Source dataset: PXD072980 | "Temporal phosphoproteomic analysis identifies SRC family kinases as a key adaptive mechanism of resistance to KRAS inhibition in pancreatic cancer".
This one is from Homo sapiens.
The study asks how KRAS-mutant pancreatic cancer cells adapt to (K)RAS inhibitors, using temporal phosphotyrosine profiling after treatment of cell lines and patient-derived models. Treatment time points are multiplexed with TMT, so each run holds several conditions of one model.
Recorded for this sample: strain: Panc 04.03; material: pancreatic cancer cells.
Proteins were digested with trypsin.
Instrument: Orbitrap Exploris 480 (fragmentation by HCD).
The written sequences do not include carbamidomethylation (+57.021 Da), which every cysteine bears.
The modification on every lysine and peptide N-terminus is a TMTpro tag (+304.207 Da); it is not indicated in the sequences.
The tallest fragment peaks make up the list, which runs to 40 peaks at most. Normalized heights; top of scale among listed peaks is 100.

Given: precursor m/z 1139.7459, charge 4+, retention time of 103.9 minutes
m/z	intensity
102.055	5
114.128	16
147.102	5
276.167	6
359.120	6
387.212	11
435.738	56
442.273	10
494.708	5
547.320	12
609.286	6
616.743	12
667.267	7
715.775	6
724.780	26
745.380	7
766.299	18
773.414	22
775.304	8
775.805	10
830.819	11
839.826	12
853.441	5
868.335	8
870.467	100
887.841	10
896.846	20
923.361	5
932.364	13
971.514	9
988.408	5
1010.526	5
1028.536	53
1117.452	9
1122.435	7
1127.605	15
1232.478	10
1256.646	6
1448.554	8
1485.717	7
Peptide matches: {"HTSDY[Phospho]EDTDTEGGAYTDQELDETLNDEVGTPPESAITR": "confident, 99%"}
Modified residues: phosphorylation on Y5
Theoretical neutral mass: 4554.9520 Da
Share of listed intensity explained: 94%
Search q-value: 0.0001
Species: Homo sapiens
Measured neutral mass: 4554.954 Da
Order taken from the database: T2-D4, Y15-L24, N25-D26, P32-E33, S34-I36, T37-R38
Assignments: 102.055 [imm. E], 276.167 [y2], 359.120 [int(NDE)], 387.212 [y7++], 435.738 [y8++], 442.273 [b1], 494.708 [b5++], 547.320 [y5], 616.743 [b7++], 667.267 [b8++], 715.775 [b9-H2O++], 724.780 [b9++], 745.380 [b4], 766.299 [b10-H2O++], 773.414 [y7], 775.304 [b10++], 775.805 [b10++ isotope], 830.819 [b11-H2O++], 839.826 [b11++], 853.441 [y8-NH3], 868.335 [b12++], 870.467 [y8], 887.841 [b13-H2O++], 896.846 [b13++], 923.361 [b14-H2O++], 932.364 [b14++], 971.514 [y9], 988.408 [b5], 1010.526 [y10-H2O], 1028.536 [y10], 1117.452 [b6], 1127.605 [y11], 1232.478 [b7], 1256.646 [y12], 1448.554 [b9], 1485.717 [y14]